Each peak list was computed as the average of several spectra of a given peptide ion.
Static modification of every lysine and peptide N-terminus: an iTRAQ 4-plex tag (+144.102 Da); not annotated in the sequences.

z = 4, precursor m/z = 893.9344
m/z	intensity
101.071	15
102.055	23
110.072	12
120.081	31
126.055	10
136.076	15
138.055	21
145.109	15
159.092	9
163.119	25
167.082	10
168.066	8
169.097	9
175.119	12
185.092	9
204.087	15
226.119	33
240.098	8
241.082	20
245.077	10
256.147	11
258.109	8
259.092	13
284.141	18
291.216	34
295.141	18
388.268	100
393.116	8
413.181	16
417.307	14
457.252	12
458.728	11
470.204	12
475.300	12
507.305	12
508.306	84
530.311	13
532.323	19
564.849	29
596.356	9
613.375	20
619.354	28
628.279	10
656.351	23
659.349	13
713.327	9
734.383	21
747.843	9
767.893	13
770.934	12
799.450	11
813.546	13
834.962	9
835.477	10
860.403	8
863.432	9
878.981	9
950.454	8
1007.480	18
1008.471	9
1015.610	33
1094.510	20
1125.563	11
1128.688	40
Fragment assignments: 291.216 -> y1 +K | 388.268 -> y2 +P | 475.300 -> y3 +S | 532.323 -> y4 +G | 619.354 -> y5 +S | 734.383 -> y6 +D | 863.432 -> y7 +E | 950.454 -> y8 +S | 1007.480 -> y9 +G | 1094.510 -> y10 +S | 417.307 -> b1 +K | 813.546 -> b5 | 1015.610 -> b7 +SD | 508.306 -> b7^2+ | 1128.688 -> b8 +L | 564.849 -> b8^2+ | 613.375 -> b9^2+ +P | 770.934 -> b11^2+ +WE | 799.450 -> b12^2+ +G | 834.962 -> b13^2+ +A | 747.843 -> y14-98^2+ | 860.403 -> y16-98^2+ | 167.082 -> internal PS-18 | 185.092 -> internal PS | 226.119 -> internal PQ | 240.098 -> internal EGA-18 | 245.077 -> internal ED | 256.147 -> internal PW-28 | 258.109 -> internal EGA | 284.141 -> internal PW | 393.116 -> internal PQS(+79.97) | 413.181 -> internal PWE | 470.204 -> internal PWEG | 628.279 -> internal PWEGAS | 101.071 -> imm. Q | 102.055 -> imm. E | 120.081 -> imm. F | 159.092 -> imm. W | 145.109 -> whole tag | 835.477 -> b13^2+ 13C | 1008.471 -> y9 13C
Best match: KPSLVSDLPWEGASPQS(+79.97)PSFSGSEDSGSPK 0.80 / KPSLVSDLPWEGAS(+79.97)PQSPSFSGSEDSGSPK 0.15 / KPSLVSDLPWEGASPQSPS(+79.97)FSGSEDSGSPK 0.05
Positional isomers that this scan does not fully resolve.
Protein match: Beta-2-syntrophin (Sntb2, Q61235); Position in protein: 186-215; Species: Mus musculus

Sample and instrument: The sample was taken from Mus musculus. The spectra were recorded with HCD fragmentation.